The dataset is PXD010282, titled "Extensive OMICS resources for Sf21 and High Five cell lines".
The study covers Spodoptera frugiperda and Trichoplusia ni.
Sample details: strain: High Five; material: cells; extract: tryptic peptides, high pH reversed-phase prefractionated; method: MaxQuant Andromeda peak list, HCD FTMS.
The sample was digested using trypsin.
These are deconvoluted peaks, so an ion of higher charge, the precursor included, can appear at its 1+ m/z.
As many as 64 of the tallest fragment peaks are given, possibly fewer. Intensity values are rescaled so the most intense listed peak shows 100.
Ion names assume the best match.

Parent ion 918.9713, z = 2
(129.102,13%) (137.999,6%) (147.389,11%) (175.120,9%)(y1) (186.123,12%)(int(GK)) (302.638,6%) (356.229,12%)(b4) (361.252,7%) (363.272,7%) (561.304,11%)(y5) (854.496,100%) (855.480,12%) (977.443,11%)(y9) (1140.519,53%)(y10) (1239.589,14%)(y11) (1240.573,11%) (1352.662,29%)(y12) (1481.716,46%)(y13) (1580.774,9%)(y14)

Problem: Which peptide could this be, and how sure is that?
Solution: AGKVELVYTAEDGTVER
Estimated probability: 99%